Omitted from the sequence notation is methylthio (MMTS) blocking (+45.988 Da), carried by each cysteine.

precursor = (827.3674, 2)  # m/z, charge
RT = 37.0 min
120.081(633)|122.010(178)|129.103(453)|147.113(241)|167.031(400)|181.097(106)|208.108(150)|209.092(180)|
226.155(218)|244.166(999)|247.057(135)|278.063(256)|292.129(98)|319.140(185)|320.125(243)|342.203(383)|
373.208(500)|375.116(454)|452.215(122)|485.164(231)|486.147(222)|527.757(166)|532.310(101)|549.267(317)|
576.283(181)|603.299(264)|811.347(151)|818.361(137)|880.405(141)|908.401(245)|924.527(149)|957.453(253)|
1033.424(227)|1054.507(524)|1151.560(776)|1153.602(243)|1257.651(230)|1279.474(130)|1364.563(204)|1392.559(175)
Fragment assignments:
| m/z | ion |
|---|---|
| 244.166 | y2 |
| 1151.560 | y10 |
| 1054.507 | y9 |
| 375.116 | b3 |
| 129.103 | y1-H2O |
| 549.267 | internal PPPQE |
| 603.299 | y5 |
| 278.063 | internal CQ |
| 957.453 | y8 |
| 147.113 | y1 |
| 485.164 | b4-H2O |
| 1033.424 | b9-H2O |
| 486.147 | b4-NH3 |
| 226.155 | y2-H2O |
| 576.283 | y10²⁺ |
| 209.092 | b2-NH3 |
| 1392.559 | b12-H2O |
| 527.757 | y9²⁺ |
| 208.108 | b2-H2O |
| 818.361 | precursor-H2O²⁺ |
| 247.057 | internal PC |
| 1279.474 | b11-H2O |
| 452.215 | internal PPQE |
Candidate: QPCQPPPQEPCIPK
P(correct): 99%
Mods: only the fixed ones; Formula: C70H112N18O20S4; Theoretical neutral mass: 1652.7183 Da; Precursor error: +1.2 ppm; Matched intensity: 62%; Backbone bonds with an ion: 7 of 13; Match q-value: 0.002; Observed mass: 1652.720 Da; Order taken from the database: Q1-C3, P7-E9, P10-I12

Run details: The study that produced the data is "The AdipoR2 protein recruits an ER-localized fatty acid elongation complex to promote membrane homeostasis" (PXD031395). Organisms in this study: Caenorhabditis elegans and Homo sapiens. Experimental condition: strain: HEK293; material: cells; extract: anti-HA immunoprecipitate; method: Q Exactive HF, HCD. The protease used was trypsin. Fragmentation used: HCD.